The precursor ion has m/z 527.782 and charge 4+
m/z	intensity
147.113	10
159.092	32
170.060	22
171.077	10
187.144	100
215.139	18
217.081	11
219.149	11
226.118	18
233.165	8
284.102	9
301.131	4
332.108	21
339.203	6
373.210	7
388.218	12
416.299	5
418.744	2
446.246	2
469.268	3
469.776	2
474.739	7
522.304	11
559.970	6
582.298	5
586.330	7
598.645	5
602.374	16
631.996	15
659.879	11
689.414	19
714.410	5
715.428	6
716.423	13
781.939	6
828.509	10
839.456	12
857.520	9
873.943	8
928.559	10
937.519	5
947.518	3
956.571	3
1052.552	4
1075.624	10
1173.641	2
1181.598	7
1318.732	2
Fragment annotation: y1 (147.11), a2 (187.14), b2 (215.14), internal TD (217.08), internal TDD (332.11), y4 (388.22), y15 3+ (559.97), y17 3+ (632.00), y12 2+ (659.88), y13 2+ (716.42), y14 2+ (781.94), y15 2+ (839.46), y8 (857.52), y9 (928.56), y10 (1075.62), y12 (1318.73)
Hits:
1. TLTDDMLDKFASIRIPGSK, probability 0.99
Theoretical neutral mass: 2107.0983 Da | Intensity explained: 50% | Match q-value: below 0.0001 | Organism: Mus musculus | Measured neutral mass: 2107.099 Da | Order not fixed by the main ion series: T1-L2, T3-D4, D8-K9, S12-I15, P16-S18
Likely interfering peptide: WNVEDTFSWLRK, 3+, precursor 527.60. Ions: b2 (301.13), y3 (416.30), y4 (602.37), y5 (689.41), y7 (937.52), y8 (1052.55), y9 (1181.60)

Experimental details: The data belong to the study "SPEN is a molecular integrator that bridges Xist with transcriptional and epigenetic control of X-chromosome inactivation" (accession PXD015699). The biological source of the sample is Mus musculus. The sample: material: nuclear extract; extract: GFP-trap immunoprecipitate. The protease used was trypsin. Instrument: Q Exactive HF-X (fragmentation by HCD).